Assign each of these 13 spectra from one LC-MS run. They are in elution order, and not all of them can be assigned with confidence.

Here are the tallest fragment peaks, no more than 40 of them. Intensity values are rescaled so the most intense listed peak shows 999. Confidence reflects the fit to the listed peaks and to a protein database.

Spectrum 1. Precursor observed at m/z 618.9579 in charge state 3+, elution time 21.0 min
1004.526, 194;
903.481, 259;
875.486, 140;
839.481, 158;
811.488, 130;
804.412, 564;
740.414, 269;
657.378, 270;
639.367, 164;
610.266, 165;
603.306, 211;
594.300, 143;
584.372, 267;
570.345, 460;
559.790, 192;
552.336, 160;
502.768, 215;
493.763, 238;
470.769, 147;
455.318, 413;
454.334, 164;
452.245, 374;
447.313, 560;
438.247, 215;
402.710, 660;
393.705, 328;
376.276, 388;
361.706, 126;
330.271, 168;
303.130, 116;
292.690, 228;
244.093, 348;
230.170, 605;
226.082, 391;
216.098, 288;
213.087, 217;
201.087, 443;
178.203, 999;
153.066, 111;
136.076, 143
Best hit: K[+229.1629]PDSM[+15.9949]VTNSSTENEA, 0.90
Intensity explained: 69%
Ions assigned:
201.087 y2-H2O
213.087 internal-PD
216.098 internal-TN
226.082 internal-EN-H2O
230.170 tag ion
244.093 internal-EN
303.130 internal-TNS
330.271 a1
393.705 b5-H2O(2+)
402.710 b5(2+)
452.245 b6(2+)
455.318 b2
493.763 b7-H2O(2+)
502.768 b7(2+)
552.336 b3-H2O
559.790 b8(2+)
570.345 b3
594.300 b9-H2O(2+)
603.306 b9(2+)
639.367 b4-H2O
657.378 b4
740.414 b5-CH4SO
804.412 b5
839.481 b6-CH4SO
875.486 a6
903.481 b6
1004.526 b7

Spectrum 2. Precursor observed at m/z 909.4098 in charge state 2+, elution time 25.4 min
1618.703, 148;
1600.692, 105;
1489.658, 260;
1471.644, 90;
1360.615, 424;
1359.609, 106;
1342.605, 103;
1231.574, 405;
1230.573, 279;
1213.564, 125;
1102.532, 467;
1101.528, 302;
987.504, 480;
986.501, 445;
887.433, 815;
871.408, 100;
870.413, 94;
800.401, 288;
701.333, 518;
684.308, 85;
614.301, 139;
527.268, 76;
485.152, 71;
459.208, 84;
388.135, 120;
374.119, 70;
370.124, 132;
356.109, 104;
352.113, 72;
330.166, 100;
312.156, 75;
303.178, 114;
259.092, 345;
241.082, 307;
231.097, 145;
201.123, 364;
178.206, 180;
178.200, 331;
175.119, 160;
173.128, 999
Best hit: SIEEEEDVSVSSSHQR, 0.99
Intensity explained: 75%
Ions assigned:
173.128 a2
175.119 y1
201.123 b2
231.097 internal-EE-CO
241.082 internal-EE-H2O
259.092 internal-EE
303.178 y2
312.156 b3-H2O
330.166 b3
356.109 internal-EED-H2O
370.124 internal-EEE-H2O
374.119 internal-EED
388.135 internal-EEE
459.208 b4
527.268 y4
614.301 y5
684.308 y6-NH3
701.333 y6
800.401 y7
870.413 y8-NH3
871.408 y8-NH3 isotope
887.433 y8
986.501 y9
987.504 y9 isotope
1101.528 y10
1230.573 y11
1231.574 y11 isotope
1359.609 y12

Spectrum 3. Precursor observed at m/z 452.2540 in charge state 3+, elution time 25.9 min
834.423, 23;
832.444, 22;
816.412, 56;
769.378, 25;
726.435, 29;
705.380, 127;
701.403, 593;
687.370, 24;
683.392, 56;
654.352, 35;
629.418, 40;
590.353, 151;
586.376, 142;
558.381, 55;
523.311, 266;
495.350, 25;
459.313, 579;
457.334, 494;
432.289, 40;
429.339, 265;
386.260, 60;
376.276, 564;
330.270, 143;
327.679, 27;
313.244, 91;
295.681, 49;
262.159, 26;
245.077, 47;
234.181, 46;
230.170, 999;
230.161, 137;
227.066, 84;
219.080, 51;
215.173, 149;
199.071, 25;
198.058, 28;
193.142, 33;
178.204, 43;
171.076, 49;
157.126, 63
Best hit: K[+229.1629]VEDMM[+15.9949]K[+229.1629], 0.75
Ions assigned:
227.066 internal-ED-H2O
230.161 y2-CH4SO(2+)
230.170 tag ion
245.077 internal-ED
262.159 y2(2+)
295.681 y3-CH4SO(2+)
327.679 y3(2+)
330.270 a1
376.276 y1
429.339 a2
457.334 b2
459.313 y2-CH4SO
523.311 y2
558.381 a3
586.376 b3
590.353 y3-CH4SO
654.352 y3
683.392 b4-H2O
701.403 b4
705.380 y4-CH4SO
769.378 y4
832.444 b5
834.423 y5-CH4SO

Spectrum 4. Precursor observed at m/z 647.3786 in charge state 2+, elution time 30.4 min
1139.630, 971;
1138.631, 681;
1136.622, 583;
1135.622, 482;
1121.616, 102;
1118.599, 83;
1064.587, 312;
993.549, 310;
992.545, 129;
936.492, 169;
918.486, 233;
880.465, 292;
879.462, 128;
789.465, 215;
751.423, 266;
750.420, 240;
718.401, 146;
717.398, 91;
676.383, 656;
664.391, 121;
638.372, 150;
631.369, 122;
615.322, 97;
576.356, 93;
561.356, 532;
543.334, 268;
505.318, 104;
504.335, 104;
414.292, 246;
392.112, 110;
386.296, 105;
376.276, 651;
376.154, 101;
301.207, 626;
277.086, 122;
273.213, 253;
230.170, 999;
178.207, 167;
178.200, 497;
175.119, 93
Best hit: [+229.1629]-AIESSAEK[+229.1629] at M+1, 0.99
Intensity explained: 42%
Ions assigned:
230.170 tag ion
273.213 a1
301.207 b1
376.276 y1
386.296 a2
414.292 b2
505.318 y2
543.334 b3
576.356 y3
717.398 b5
718.401 b5 isotope
750.420 y5
751.423 y5 isotope
879.462 y6
880.465 y6 isotope
992.545 y7
993.549 y7 isotope

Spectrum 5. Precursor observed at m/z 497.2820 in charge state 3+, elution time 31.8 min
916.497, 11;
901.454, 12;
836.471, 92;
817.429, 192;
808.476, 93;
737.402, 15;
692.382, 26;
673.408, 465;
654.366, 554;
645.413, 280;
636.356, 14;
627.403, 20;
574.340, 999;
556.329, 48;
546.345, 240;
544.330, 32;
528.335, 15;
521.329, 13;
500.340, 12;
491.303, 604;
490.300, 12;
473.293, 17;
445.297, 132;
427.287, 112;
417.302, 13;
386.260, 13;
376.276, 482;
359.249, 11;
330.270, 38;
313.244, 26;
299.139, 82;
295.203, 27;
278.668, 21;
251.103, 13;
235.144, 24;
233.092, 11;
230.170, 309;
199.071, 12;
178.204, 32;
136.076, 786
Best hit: K[+229.1629]SEVYYDK[+229.1629], 0.90; alternatively [+229.1629]-KSEVYYDK[+229.1629], 0.05
Intensity explained: 93%
Ions assigned under the best match:
136.076 imm(Y)
230.170 tag ion
278.668 b3-H2O(2+)
330.270 a1
359.249 y1-NH3
376.276 y1
417.302 a2
427.287 b2-H2O
445.297 b2
473.293 y2-H2O
491.303 y2
546.345 a3
556.329 b3-H2O
574.340 b3
636.356 y3-H2O
645.413 a4
654.366 y3
673.408 b4
808.476 a5
817.429 y4
836.471 b5
916.497 y5

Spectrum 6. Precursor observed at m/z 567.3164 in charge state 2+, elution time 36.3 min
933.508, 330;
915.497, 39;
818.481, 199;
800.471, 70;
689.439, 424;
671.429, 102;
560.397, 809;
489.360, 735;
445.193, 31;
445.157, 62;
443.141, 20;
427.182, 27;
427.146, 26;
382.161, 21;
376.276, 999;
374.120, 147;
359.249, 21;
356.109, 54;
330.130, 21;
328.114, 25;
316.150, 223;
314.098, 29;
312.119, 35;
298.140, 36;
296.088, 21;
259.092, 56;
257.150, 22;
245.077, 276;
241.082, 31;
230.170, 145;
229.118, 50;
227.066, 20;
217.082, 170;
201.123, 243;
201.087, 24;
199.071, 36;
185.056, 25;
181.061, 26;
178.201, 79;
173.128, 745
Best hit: SLDEEAIK[+229.1629], 0.99
Intensity explained: 95%
Ions assigned:
173.128 a2
201.087 internal-EA
201.123 b2
217.082 internal-DE-CO
227.066 internal-DE-H2O
229.118 internal-LD
230.170 tag ion
241.082 internal-EE-H2O
245.077 internal-DE
259.092 internal-EE
298.140 b3-H2O
312.119 internal-EEA-H2O
316.150 b3
330.130 internal-EEA
356.109 internal-DEE-H2O
359.249 y1-NH3
374.120 internal-DEE
376.276 y1
427.182 b4-H2O
445.157 internal-DEEA
445.193 b4
489.360 y2
560.397 y3
671.429 y4-H2O
689.439 y4
800.471 y5-H2O
818.481 y5
915.497 y6-H2O
933.508 y6

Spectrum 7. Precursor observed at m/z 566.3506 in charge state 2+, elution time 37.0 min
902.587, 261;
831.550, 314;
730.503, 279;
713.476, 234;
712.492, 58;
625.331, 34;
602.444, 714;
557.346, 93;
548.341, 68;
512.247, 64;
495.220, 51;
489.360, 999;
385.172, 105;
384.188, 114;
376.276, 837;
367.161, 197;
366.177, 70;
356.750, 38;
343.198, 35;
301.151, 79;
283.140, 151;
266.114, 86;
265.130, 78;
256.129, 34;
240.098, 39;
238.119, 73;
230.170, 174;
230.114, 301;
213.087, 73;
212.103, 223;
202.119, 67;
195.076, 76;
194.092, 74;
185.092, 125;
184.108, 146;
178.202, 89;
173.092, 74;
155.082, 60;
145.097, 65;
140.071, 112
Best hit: QTATIIAGK[+229.1629], 0.50
Ions assigned:
145.097 internal-TA-CO
155.082 internal-TA-H2O
173.092 internal-TA
202.119 a2
212.103 b2-H2O
213.087 b2-NH3
230.114 b2
230.170 tag ion
283.140 b3-H2O
301.151 b3
376.276 y1
384.188 b4-H2O
385.172 b4-NH3
557.346 prec-H2O(2+)
713.476 y5-NH3
730.503 y5
831.550 y6
902.587 y7

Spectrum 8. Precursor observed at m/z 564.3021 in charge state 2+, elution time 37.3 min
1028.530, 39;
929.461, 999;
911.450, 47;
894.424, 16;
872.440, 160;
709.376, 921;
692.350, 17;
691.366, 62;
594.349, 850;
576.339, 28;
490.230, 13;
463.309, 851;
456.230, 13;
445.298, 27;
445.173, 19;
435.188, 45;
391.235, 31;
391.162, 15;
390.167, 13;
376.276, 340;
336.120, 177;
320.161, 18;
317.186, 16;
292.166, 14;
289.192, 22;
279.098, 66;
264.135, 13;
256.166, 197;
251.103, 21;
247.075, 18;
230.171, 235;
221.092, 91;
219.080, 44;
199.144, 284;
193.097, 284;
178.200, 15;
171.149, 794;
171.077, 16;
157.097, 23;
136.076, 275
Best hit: VVGYDMSK[+229.1629], 0.99
Intensity explained: 97%
Ions assigned:
136.076 imm(Y)
157.097 internal-VG
171.149 a2
193.097 internal-GY-CO
199.144 b2
219.080 internal-MS
221.092 internal-GY
230.171 tag ion
247.075 internal-DM
251.103 internal-YD-CO
256.166 b3
279.098 internal-YD
320.161 internal-VGY
336.120 internal-GYD
376.276 y1
435.188 internal-VGYD
445.298 y2-H2O
456.230 y6-H2O(2+)
463.309 y2
576.339 y3-H2O
594.349 y3
691.366 y4-H2O
692.350 y4-NH3
709.376 y4
872.440 y5
911.450 y6-H2O
929.461 y6
1028.530 y7

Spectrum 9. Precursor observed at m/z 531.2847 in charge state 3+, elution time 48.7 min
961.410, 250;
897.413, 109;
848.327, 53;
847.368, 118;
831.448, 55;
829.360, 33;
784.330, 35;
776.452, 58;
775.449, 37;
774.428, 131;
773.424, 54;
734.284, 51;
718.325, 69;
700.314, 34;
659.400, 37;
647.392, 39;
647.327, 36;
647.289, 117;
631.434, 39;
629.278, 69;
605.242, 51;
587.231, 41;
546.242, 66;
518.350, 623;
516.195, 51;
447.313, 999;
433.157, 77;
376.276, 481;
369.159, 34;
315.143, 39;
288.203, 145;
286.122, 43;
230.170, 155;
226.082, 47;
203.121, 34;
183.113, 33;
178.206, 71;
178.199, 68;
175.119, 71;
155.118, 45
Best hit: LPM[+15.9949]GMTAENLAAK[+229.1629], 0.50; alternatively LPMGM[+15.9949]TAENLAAK[+229.1629], 0.45
Ions assigned under the best match:
230.170 tag ion
376.276 y1
433.157 internal-PM[+15.9949]GM
447.313 y2
518.350 y3
546.242 b5
605.242 internal-PM[+15.9949]GMTA
629.278 b6-H2O
631.434 y4
647.289 b6
700.314 b7-H2O
718.325 b7
829.360 b8-H2O
847.368 b8
897.413 b9-CH4SO
961.410 b9

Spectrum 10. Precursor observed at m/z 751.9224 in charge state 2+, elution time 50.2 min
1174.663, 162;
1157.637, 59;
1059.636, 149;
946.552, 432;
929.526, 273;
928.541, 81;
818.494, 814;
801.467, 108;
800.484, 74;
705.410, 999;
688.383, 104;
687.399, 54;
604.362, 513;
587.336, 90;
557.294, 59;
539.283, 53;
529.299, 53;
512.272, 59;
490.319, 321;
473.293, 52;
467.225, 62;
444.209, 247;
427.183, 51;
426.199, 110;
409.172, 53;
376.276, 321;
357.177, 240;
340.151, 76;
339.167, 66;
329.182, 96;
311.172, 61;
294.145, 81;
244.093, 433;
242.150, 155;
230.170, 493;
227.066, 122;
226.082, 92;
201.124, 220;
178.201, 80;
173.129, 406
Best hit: SLQDLQLTNNK[+229.1629], 0.99
Intensity explained: 91%
Ions assigned:
173.129 a2
201.124 b2
230.170 tag ion
242.150 internal-LQ
244.093 internal-QD
311.172 b3-H2O
329.182 b3
357.177 internal-LQD
376.276 y1
426.199 b4-H2O
427.183 b4-NH3
444.209 b4
473.293 y2-NH3
490.319 y2
529.299 a5
539.283 b5-H2O
557.294 b5
587.336 y3-NH3
604.362 y3
687.399 y4-H2O
688.383 y4-NH3
705.410 y4
800.484 y5-H2O
801.467 y5-NH3
818.494 y5
928.541 y6-H2O
929.526 y6-NH3
946.552 y6
1059.636 y7
1157.637 y8-NH3
1174.663 y8

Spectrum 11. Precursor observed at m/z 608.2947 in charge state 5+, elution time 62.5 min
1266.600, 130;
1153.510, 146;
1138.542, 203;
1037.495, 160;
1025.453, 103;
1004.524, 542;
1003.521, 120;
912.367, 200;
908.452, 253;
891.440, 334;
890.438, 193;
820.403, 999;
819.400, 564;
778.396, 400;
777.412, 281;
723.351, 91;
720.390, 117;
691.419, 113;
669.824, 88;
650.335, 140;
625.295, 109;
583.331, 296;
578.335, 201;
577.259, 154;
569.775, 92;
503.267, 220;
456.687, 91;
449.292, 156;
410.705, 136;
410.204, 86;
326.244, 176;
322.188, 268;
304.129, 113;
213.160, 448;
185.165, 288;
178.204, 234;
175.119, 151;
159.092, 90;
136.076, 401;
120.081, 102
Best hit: WM[+15.9949]HPSQELQIIGTYAQTEMGHGTHLR, 0.80
Ions assigned:
136.076 imm(Y)
159.092 imm(W)
175.119 y1
456.687 b7(2+)
569.775 y10(2+)
577.259 b9(2+)
583.331 y5
720.390 y6
777.412 y7
890.438 y8-H2O
908.452 y8
912.367 b7
1025.453 b8
1037.495 y9
1138.542 y10
1153.510 b9
1266.600 b10

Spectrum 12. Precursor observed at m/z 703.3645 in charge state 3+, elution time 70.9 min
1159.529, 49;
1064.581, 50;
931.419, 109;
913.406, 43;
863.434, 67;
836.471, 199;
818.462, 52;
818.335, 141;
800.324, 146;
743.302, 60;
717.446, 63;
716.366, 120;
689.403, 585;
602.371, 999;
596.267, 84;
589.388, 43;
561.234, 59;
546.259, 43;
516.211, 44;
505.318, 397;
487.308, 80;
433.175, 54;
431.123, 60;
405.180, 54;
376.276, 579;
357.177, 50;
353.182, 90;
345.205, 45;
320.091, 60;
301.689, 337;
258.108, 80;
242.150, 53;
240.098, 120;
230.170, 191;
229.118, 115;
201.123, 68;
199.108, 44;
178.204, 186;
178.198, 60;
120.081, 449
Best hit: EQLQDM[+15.9949]GLIDLFSPEK[+229.1629], 0.99
Intensity explained: 86%
Ions assigned:
120.081 imm(F)
201.123 internal-ID-CO
229.118 internal-ID
230.170 tag ion
240.098 b2-H2O
242.150 internal-QL
258.108 b2
301.689 y3(2+)
320.091 internal-DM[+15.9949]G
345.205 y4(2+)
353.182 b3-H2O
357.177 internal-LQD
376.276 y1
433.175 internal-DM[+15.9949]GL
487.308 y2-H2O
505.318 y2
596.267 b5-H2O
602.371 y3
689.403 y4
743.302 b6-H2O
800.324 b7-H2O
818.335 b7
818.462 y5-H2O
836.471 y5
913.406 b8-H2O
931.419 b8
1064.581 y7
1159.529 b10

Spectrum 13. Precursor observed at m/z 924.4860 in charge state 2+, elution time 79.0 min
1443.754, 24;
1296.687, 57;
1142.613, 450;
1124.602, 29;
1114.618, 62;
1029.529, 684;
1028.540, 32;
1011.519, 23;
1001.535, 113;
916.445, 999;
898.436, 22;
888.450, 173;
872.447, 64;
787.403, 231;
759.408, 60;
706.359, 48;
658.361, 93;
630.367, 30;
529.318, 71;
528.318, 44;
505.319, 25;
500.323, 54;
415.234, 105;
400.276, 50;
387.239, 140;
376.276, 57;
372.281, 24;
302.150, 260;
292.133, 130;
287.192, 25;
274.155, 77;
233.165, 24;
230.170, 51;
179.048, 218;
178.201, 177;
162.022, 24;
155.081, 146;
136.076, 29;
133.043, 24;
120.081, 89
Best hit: [+229.1629]-GIEEEEILPGFILC[+57.0215], 0.99
Intensity explained: 86%
Termini: one end was not made by the enzyme
Ions assigned:
120.081 imm(F)
133.043 imm(C(cam))
155.081 internal-PG
179.048 y1
230.170 tag ion
287.192 b1
292.133 y2
302.150 internal-PGF
372.281 a2
400.276 b2
415.234 internal-LPGF
528.318 internal-PGFIL
529.318 b3
630.367 a4
658.361 b4
706.359 y6
759.408 a5
787.403 b5
888.450 a6
898.436 b6-H2O
916.445 b6
1001.535 a7
1011.519 b7-H2O
1029.529 b7
1114.618 a8
1124.602 b8-H2O
1142.613 b8
1296.687 b10
1443.754 b11

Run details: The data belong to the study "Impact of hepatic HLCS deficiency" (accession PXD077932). The sample under study is from Mus musculus. Experimental condition: run type: fraction series; material: liver; genotype: Hlcs floxed; time: 24 h fasted; tmt mix: eGFP-injected control and iCre-injected Hlcs liver knockout; fraction: 16. The sample was digested using trypsin. Fragmentation by HCD; spectra measured on Orbitrap Fusion Lumos.